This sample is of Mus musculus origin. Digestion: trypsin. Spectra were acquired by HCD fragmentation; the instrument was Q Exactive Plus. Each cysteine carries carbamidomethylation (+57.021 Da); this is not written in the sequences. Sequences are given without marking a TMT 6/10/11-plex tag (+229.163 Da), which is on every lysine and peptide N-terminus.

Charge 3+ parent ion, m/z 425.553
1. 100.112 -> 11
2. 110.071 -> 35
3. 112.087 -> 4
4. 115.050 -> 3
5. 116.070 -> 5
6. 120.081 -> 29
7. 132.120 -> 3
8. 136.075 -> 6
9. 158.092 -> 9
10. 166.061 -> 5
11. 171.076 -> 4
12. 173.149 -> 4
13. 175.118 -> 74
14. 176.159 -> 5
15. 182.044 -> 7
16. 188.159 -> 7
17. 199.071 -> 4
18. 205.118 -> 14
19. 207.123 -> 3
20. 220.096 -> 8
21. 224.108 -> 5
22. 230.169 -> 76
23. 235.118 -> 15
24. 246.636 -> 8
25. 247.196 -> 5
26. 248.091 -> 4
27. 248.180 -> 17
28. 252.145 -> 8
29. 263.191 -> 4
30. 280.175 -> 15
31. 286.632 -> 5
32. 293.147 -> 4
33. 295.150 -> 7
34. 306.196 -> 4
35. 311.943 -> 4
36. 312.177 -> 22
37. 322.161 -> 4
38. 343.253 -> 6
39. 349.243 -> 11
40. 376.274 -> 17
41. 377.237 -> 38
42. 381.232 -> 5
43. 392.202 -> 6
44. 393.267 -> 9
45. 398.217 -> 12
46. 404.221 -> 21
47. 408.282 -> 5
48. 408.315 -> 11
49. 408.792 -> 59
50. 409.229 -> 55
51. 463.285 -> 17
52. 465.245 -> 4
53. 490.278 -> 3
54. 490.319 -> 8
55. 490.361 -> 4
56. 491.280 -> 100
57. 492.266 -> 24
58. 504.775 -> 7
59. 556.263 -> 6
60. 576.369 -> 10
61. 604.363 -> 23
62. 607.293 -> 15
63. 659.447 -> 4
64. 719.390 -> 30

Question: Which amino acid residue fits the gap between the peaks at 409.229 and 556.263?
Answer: Observed difference: 147.034. Matching residue: methionine (M) with oxidation. Residue mass: 147.035.

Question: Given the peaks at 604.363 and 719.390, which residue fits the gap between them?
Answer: Spacing 115.027 -> aspartate (D), residue mass 115.027.

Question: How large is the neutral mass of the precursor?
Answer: The value is 1273.637 Da, the product of (m/z − 1.00728) and 3.

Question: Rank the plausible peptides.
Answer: FNIDM(+15.99)PHR (99%)

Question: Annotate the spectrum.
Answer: 110.071 [Imm-H]; 112.087 [Imm-R-17]; 120.081 [Imm-F]; 158.092 [y1-17]; 175.118 [y1]; 205.118 [y3^2]; 207.123 [PH-28 internal]; 230.169 [cleaved tag]; 235.118 [PH internal]; 295.150 [y2-17]; 312.177 [y2]; 349.243 [a1]; 377.237 [b1]; 392.202 [y3-17]; 404.221 [p-64^3]; 409.229 [y3]; 463.285 [a2]; 491.280 [b2]; 492.266 [y4-64]; 556.263 [y4]; 576.369 [a3]; 604.363 [b3]; 607.293 [y5-64]; 719.390 [b4]